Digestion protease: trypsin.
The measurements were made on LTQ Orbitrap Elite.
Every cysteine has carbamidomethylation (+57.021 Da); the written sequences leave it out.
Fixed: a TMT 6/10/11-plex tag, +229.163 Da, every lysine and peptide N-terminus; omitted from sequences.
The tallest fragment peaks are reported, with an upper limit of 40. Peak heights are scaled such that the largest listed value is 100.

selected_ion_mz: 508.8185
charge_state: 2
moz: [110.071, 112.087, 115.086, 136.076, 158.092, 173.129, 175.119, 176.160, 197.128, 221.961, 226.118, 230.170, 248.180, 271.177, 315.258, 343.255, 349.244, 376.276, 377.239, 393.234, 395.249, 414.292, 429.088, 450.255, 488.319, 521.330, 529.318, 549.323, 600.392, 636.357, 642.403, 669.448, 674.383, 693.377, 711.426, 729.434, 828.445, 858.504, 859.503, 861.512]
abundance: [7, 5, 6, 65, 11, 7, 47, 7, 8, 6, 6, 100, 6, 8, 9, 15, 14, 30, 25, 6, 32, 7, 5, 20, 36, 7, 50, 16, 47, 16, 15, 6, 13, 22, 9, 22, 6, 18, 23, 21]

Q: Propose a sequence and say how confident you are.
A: LADLSLR
Est. probability: 0.99
Next best: none in contention

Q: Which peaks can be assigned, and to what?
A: y1 +R at 175.119, y4 +LSL at 488.319, y6 +AD at 674.383, b1 +L at 343.255, b2 +A at 414.292, b3 +D at 529.318, b4 +L at 642.403, b5 +S at 729.434, y1-NH3 at 158.092, y2-NH3 at 271.177, b5-H2O at 711.426, a1 at 315.258, immonium R-NH3 at 112.087, intact tag at 230.170

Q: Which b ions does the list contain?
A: b1, b2, b3, b4 and b5.

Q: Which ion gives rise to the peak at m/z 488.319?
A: The ion observed at m/z 488.319 is y4. It represents the last 4 residues (LSLR), charge 1+.